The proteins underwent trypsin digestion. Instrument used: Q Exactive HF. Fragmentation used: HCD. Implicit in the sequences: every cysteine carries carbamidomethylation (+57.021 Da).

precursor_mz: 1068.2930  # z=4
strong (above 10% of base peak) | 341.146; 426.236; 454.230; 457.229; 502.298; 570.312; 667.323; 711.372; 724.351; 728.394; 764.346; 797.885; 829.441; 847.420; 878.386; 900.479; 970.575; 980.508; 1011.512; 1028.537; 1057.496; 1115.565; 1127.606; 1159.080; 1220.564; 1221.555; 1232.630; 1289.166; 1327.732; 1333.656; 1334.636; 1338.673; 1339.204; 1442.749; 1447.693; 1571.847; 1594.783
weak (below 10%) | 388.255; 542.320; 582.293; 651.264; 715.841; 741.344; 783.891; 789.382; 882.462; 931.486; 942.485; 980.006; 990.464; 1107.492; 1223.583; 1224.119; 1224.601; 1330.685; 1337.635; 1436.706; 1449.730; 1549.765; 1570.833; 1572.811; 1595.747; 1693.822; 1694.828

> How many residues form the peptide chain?
37 residues.

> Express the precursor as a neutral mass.
4269.143 Da, obtained as 4 × (m/z − 1.00728).

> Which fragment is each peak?
y3 at 388.255; y4 at 502.298; y6 at 728.394; y7 at 829.441; y8 at 900.479; y9 at 1028.537; y10 at 1127.606; y12 at 1327.732; y13 at 1442.749; y14 at 1570.833; y17^2 at 980.006; y20^2 at 1115.565; y21^2 at 1159.080; y22^2 at 1232.630; y23^2 at 1289.166; b4 at 457.229; b5 at 570.312; b8 at 942.485; b9 at 1057.496; b10 at 1220.564; b11 at 1333.656; b11^2 at 667.323; b12 at 1447.693; b12^2 at 724.351; b13 at 1594.783; b13^2 at 797.885; b14 at 1693.822; b14^2 at 847.420; y6-NH3 at 711.372; y8-H2O at 882.462; y9-NH3 at 1011.512; y22-NH3^2 at 1224.119; b12-NH3^2 at 715.841; b13-NH3^2 at 789.382; a5 at 542.320; int. PEN at 341.146; int. PENI at 454.230; y17^2 iso1 at 980.508; y14 iso1 at 1571.847; b14 iso1 at 1694.828

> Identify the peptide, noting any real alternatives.
#1 ILDDIKEDDYLNFVLFSGDVTTWKDSLVQATPENIQK	99%

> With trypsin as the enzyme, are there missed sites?
The sequence shows 2: after K6 and K24.

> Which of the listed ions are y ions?
y3, y4, y6, y7, y8, y9, y10, y12, y13, y14, y17, y20, y21, y22 and y23.